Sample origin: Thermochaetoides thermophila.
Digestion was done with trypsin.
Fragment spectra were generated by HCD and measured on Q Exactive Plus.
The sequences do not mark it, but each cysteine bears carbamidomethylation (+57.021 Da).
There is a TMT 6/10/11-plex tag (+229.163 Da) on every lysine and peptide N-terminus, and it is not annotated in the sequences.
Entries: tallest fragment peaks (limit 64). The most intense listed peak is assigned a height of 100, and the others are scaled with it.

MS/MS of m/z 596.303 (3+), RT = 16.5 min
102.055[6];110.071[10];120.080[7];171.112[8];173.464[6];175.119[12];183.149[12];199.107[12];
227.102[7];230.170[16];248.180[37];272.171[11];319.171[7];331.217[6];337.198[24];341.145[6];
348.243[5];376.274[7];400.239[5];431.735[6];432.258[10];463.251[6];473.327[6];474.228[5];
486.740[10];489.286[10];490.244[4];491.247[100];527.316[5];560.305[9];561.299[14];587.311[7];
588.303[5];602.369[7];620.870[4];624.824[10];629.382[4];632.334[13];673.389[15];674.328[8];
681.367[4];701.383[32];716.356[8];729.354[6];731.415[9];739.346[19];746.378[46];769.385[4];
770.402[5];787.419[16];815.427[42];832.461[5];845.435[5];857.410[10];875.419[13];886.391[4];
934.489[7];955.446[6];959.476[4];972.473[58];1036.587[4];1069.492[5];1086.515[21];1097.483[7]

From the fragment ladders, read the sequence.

With a charge of 3+, the precursor at m/z 596.303 amounts to 1785.887 Da as a neutral molecule.

For the y series, read from the C-terminus and start from water plus a proton (19.018):
y1 175.119: +156.101 = R
y3 319.171: +144.052 = a gap that may be G + S (this step gives no order)
y4 432.258: +113.087 = L/I
y5 561.299: +129.041 = E
y6 632.334: +71.035 = A
y7 746.378: +114.044 = N
y8 875.419: +129.041 = E
y9 972.473: +97.054 = P
y10 1086.515: +114.042 = N
Mass difference, last y ion to MH+: 700.38 = an unresolved gap

b-ion series, N-terminus onward, starting at 1.007 (a proton):
b1 331.217: +330.210 = T with the terminal +229.16
b2 491.247: +160.030 = C(+57.02)
b3 588.303: +97.056 = P
b4 701.383: +113.080 = L/I
b5 815.427: +114.044 = N

Partial sequence: TCPLNPENAEL[144.052]R. L = Leu or Ile.

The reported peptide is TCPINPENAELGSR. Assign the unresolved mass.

144.052 Da is GS, whose residues add up to 144.053.
Its calculated mass is 1785.888 Da, and the precursor gives 1785.887.

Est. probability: 0.99
Marked peaks: immonium E 102.055, internal-LG 171.112, y1+ 175.119, internal-PE-CO 199.107, internal-PE 227.102, whole tag 230.170, y3+ 319.171, b1+ 331.217, internal-NPE 341.145, y4+ 432.258, a2+ 463.251, y9++ 486.740, b2+ 491.247, a3+ 560.305, y5+ 561.299, b3+ 588.303, y6+ 632.334, a4+ 673.389, b4+ 701.383, y7-NH3+ 729.354, y7+ 746.378, b5+ 815.427, y8-H2O+ 857.410, y8+ 875.419, y9-NH3+ 955.446, y9+ 972.473, y10-NH3+ 1069.492, y10+ 1086.515